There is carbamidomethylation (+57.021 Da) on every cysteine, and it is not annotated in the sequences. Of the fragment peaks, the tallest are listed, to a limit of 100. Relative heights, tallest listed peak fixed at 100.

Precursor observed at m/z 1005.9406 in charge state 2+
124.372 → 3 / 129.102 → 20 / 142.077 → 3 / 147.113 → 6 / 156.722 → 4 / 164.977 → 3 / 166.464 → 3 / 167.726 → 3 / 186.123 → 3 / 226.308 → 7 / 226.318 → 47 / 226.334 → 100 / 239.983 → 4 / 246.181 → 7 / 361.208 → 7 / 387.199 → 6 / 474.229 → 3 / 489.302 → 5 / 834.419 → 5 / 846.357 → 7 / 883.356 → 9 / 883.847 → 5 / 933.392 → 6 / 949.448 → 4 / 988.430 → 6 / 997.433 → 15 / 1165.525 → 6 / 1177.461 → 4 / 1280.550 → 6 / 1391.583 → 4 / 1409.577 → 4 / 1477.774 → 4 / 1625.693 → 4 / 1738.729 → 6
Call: SGKNSQEDSEDSEEKDVK
Probability correct: 99%
Competing matches: none
Formula: C78H127N23O39; Monoisotopic mass: 2009.8662 Da; Precursor mass error: +0.2 ppm; Matched intensity: 38%; Backbone bonds with an ion: 12 of 17; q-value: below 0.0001; Order not shown by the fragments: S1-K3, Q6-E7, S12-E14
Peak identities:
m/z 129.10: y1-H2O
m/z 147.11: y1
m/z 246.18: y2
m/z 361.21: y3
m/z 387.20: b4
m/z 474.23: b5
m/z 489.30: y4
m/z 834.42: y7
m/z 846.36: b8
m/z 883.36: b16++
m/z 933.39: b9
m/z 949.45: y8
m/z 997.43: prec-NH3++
m/z 1165.53: y10
m/z 1177.46: b11
m/z 1280.55: y11
m/z 1391.58: y12-H2O
m/z 1738.73: y15

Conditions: This one is from Rattus norvegicus. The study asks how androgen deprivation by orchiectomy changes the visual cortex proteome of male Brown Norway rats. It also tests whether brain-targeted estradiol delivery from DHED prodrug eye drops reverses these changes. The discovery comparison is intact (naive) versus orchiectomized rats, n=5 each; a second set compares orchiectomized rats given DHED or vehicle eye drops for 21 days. The sample: strain: Brown Norway; material: visual cortex; treatment: orchiectomy. Protease: trypsin. Source instrument: Orbitrap Exploris 480.